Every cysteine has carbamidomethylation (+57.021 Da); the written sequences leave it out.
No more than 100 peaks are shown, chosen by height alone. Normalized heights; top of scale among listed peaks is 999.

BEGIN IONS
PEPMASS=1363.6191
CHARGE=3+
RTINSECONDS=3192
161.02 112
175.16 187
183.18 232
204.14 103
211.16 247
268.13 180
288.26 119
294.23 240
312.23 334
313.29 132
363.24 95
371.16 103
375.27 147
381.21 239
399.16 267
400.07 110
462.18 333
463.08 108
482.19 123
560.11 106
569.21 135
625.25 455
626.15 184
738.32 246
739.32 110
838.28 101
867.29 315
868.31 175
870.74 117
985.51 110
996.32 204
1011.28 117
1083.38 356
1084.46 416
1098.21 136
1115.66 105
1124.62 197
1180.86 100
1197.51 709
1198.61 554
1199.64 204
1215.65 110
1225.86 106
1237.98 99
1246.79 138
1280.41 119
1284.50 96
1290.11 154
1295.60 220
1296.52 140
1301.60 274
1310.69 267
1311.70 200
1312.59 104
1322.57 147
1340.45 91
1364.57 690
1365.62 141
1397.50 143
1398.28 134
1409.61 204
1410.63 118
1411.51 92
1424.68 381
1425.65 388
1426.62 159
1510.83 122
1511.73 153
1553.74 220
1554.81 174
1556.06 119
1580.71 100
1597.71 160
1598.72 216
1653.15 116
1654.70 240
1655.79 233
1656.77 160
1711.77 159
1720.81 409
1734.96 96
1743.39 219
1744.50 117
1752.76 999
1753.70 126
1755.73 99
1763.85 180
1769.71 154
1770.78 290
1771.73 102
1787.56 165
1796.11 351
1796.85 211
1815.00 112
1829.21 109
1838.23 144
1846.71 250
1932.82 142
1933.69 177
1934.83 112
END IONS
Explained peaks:
| m/z | ion |
|---|---|
| 175.16 | y1 +R |
| 288.26 | y2 +L |
| 375.27 | y3 +S |
| 462.18 | y4 +S |
| 625.25 | y5 +Y |
| 738.32 | y6 +I |
| 867.29 | y7 +E |
| 996.32 | y8 +E |
| 1083.38 | y9 +S |
| 1197.51 | y10 +N |
| 1310.69 | y11 +L |
| 1424.68 | y12 +N |
| 1553.74 | y13 +E |
| 1654.70 | y14 +T |
| 1769.71 | y15 +D |
| 1932.82 | y16 +Y |
| 1246.79 | y21(2+) |
| 1290.11 | y22(2+) +S |
| 1653.15 | y29(2+) |
| 399.16 | b4 |
| 1340.45 | b13 |
| 1397.50 | b14 +G |
| 1597.71 | b16 +LS |
| 1752.76 | y15-17 |
| 268.13 | b3-18 |
| 381.21 | b4-18 |
| 482.19 | b5-18 |
| 569.21 | b6-18 |
| 1322.57 | b13-18 |
| 161.02 | a2 |
| 371.16 | a4 |
| 463.08 | y4 13C |
| 626.15 | y5 13C |
| 739.32 | y6 13C |
| 868.31 | y7 13C |
| 1198.61 | y10 13C |
| 1311.70 | y11 13C |
| 1425.65 | y12 13C |
| 1554.81 | y13 13C |
| 1655.79 | y14 13C |
| 1753.70 | y15-17 13C |
| 1933.69 | y16 13C |
Proposed peptide: TSPLTSPTNCSHGGLSPSM(ox)LDYDTENLNSEEIYSSLR [high, 99%]
Modified residues: oxidation on M19 | Chemical formula: C170H266N46O67S2 | Calculated monoisotopic mass: 4087.8263 Da | Precursor mass error: +2.2 ppm | Share of listed intensity explained: 50% | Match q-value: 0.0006 | Neutral mass: 4087.835 Da | Order not fixed by the main ion series: T1-L4, T5-T8, N9-G13, P17-D21

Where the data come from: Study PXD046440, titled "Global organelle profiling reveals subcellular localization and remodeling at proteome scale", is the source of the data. Organisms in this study: Homo sapiens and Human coronavirus OC43. Recorded for this sample: strain: HEK293; material: cells. The protease used was trypsin. Data were collected with HCD fragmentation on Orbitrap Fusion Lumos. The fragment scans are low resolution (about ±0.5 m/z).